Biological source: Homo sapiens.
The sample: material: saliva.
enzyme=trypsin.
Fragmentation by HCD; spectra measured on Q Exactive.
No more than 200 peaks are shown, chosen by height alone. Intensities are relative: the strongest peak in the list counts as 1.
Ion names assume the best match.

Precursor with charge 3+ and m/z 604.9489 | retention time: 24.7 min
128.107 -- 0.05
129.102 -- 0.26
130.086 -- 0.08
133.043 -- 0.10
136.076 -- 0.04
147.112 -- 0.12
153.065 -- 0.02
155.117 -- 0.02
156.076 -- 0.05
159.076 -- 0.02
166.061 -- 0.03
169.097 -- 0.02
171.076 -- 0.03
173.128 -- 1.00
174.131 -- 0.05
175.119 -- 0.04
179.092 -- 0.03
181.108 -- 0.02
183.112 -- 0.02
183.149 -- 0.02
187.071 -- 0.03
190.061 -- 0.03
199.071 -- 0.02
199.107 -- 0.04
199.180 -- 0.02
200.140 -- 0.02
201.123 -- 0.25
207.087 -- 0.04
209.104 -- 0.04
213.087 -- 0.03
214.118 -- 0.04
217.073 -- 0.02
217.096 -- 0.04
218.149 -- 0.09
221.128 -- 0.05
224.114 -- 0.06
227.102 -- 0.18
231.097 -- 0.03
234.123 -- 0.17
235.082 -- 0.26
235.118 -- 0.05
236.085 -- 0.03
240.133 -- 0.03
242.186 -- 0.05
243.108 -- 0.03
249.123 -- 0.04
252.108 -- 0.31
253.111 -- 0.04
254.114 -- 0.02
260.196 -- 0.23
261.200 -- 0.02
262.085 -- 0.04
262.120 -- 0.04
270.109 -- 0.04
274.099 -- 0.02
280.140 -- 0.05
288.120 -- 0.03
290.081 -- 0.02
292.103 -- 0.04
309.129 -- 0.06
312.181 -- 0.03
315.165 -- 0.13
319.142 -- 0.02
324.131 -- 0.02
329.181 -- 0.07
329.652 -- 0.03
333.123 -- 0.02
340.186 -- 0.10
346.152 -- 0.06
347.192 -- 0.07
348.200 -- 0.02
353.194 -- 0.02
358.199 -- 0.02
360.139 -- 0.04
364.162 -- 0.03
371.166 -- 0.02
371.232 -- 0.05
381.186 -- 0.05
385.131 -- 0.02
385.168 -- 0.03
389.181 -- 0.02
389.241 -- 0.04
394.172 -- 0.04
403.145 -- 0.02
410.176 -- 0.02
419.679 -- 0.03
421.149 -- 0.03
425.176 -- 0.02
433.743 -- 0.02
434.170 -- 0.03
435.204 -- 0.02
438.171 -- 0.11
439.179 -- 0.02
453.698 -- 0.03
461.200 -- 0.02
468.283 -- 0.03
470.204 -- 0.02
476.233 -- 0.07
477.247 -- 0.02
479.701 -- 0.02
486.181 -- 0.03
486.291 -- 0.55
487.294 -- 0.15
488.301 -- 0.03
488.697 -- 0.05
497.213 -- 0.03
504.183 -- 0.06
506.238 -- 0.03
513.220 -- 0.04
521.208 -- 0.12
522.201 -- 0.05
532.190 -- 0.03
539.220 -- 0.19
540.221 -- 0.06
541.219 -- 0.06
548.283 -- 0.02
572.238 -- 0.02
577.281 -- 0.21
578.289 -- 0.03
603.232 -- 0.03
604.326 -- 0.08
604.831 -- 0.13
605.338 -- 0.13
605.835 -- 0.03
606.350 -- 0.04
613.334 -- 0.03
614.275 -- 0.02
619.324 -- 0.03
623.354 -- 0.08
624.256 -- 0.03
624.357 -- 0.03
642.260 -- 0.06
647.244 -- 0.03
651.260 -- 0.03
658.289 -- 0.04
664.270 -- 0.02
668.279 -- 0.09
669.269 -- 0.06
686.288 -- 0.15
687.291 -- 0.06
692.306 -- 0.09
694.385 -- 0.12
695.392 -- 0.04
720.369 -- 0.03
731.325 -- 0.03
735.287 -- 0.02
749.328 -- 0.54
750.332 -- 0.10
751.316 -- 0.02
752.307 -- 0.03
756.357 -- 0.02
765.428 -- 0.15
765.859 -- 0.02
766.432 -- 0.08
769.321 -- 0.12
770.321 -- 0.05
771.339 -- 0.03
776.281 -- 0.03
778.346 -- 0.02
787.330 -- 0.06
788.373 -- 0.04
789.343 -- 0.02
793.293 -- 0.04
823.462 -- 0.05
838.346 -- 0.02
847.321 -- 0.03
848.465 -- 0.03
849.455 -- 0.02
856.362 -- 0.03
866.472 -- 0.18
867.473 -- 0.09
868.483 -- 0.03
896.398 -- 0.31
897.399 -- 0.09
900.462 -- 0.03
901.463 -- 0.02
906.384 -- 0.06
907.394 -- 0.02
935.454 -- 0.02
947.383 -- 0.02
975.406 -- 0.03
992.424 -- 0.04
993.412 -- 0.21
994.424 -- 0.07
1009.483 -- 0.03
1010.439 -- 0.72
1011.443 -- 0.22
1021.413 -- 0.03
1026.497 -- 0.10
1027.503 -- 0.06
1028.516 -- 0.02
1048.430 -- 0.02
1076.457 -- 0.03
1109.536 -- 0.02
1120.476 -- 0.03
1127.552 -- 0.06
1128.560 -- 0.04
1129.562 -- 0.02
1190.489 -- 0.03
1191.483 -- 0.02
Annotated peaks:
y1+ +K 147.112
y2+ +L 260.196
y3+ +E 389.241
y4+ +P 486.291
y5+ +H 623.354
y5++ 312.181
y6+ +A 694.385
y7+ +A 765.428
y8+ +T 866.472
y8++ 433.743
y9+ +C(+57.02) 1026.497
y10+ +T 1127.552
b2+ +NH 252.108
b3+ +G 309.129
b4+ +E 438.171
b5+ +T 539.220
b5++ 270.109
b6+ +F 686.288
b7+ +T 787.330
b7++ 394.172
b11+ 1190.489
b12++ +H 664.270
y1-H2O+ 129.102
y1-NH3+ 130.086
y2-H2O+ 242.186
y3-H2O+ 371.232
y4-H2O+ 468.283
y8-H2O+ 848.465
y8-NH3+ 849.455
y9-NH3+ 1009.483
y10-H2O+ 1109.536
b2-NH3+ 235.082
b3-NH3+ 292.103
b4-NH3+ 421.149
b5-H2O+ 521.208
b5-NH3+ 522.201
b6-H2O+ 668.279
b6-NH3+ 669.269
b7-H2O+ 769.321
b7-H2O++ 385.168
a2+ 224.114
a4+ 410.176
a6+ 658.289
internal-AAH 280.140
internal-GET 288.120
internal-HGE 324.131
internal-C(+57.02)TA 333.123
internal-PEL 340.186
internal-HPE-H2O 346.152
internal-HPE 364.162
internal-TAAH 381.186
internal-HGET 425.176
internal-TC(+57.02)TA 434.170
internal-HPEL 477.247
immonium C(cam) 133.043
b2-NH3+ isotope 236.085
b2+ isotope 253.111
y2+ isotope 261.200
b4+ isotope 439.179
y4+ isotope 487.294
y4+ 2nd isotope 488.301
b5+ isotope 540.221
y5+ isotope 624.357
b6+ isotope 687.291
y6+ isotope 695.392
y7+ isotope 766.432
b7-H2O+ isotope 770.321
y8+ isotope 867.473
y8+ 2nd isotope 868.483
y9+ isotope 1027.503
y10+ isotope 1128.560
y10+ 2nd isotope 1129.562
b11+ isotope 1191.483
Candidate: NHGETFTC(+57.02)TAAHPELK
ID confidence: 99%
Mods: carbamidomethylation on C8; Formula: C77H117N23O26S; Calculated mass: 1811.8261 Da; Precursor error: -0.7 ppm; Cleavages seen: 14 of 15; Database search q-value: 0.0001; Neutral mass: 1811.825 Da